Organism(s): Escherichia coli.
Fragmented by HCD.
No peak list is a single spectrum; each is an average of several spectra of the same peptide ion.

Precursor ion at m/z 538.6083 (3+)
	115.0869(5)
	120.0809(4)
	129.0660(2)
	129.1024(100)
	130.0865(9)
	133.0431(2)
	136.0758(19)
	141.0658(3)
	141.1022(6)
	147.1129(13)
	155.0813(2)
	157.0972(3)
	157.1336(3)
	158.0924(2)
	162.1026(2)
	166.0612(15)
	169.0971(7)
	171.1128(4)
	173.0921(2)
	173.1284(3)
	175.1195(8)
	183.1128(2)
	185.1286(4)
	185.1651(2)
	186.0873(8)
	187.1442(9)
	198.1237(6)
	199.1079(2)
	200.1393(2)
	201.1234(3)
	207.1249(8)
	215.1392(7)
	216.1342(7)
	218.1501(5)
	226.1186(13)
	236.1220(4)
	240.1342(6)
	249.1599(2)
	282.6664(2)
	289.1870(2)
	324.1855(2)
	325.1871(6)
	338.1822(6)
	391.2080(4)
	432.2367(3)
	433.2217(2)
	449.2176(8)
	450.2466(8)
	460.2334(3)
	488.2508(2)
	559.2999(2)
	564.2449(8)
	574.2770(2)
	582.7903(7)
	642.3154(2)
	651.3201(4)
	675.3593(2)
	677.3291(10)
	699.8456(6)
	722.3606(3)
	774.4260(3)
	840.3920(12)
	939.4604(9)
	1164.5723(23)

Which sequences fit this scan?
SKPHPQVYLDC[+57.0215]AAK
Assignment confidence: confident, 99%

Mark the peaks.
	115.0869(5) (unassigned)
	120.0809(4) (unassigned)
	129.0660(2) (unassigned)
	129.1024(100) (y1-H2O)
	130.0865(9) (y1-NH3)
	133.0431(2) (Imm-C(cam))
	136.0758(19) (Imm-Y)
	141.0658(3) (unassigned)
	141.1022(6) (unassigned)
	147.1129(13) (y1)
	155.0813(2) (unassigned)
	157.0972(3) (b3(2+))
	157.1336(3) (unassigned)
	158.0924(2) (unassigned)
	162.1026(2) (unassigned)
	166.0612(15) (unassigned)
	169.0971(7) (unassigned)
	171.1128(4) (unassigned)
	173.0921(2) (unassigned)
	173.1284(3) (unassigned)
	175.1195(8) (unassigned)
	183.1128(2) (unassigned)
	185.1286(4) (unassigned)
	185.1651(2) (unassigned)
	186.0873(8) (unassigned)
	187.1442(9) (unassigned)
	198.1237(6) (b2-H2O)
	199.1079(2) (b2-NH3)
	200.1393(2) (y2-H2O)
	201.1234(3) (y2-NH3)
	207.1249(8) (unassigned)
	215.1392(7) (unassigned)
	216.1342(7) (b2)
	218.1501(5) (y2)
	226.1186(13) (int. PQ)
	236.1220(4) (unassigned)
	240.1342(6) (unassigned)
	249.1599(2) (unassigned)
	282.6664(2) (unassigned)
	289.1870(2) (y3)
	324.1855(2) (unassigned)
	325.1871(6) (int. PQV)
	338.1822(6) (b6(2+))
	391.2080(4) (unassigned)
	432.2367(3) (b4-H2O)
	433.2217(2) (b4-NH3)
	449.2176(8) (y4)
	450.2466(8) (b4)
	460.2334(3) (int. PHPQ)
	488.2508(2) (int. PQVY)
	559.2999(2) (int. PHPQV)
	564.2449(8) (y5)
	574.2770(2) (unassigned)
	582.7903(7) (y10(2+))
	642.3154(2) (y11-H2O(2+))
	651.3201(4) (y11(2+))
	675.3593(2) (b6)
	677.3291(10) (y6)
	699.8456(6) (y12(2+))
	722.3606(3) (int. PHPQVY)
	774.4260(3) (b7)
	840.3920(12) (y7)
	939.4604(9) (y8)
	1164.5723(23) (y10)

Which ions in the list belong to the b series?
b2, b3, b4, b6 and b7.

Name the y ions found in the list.
y1, y2, y3, y4, y5, y6, y7, y8, y10, y11 and y12.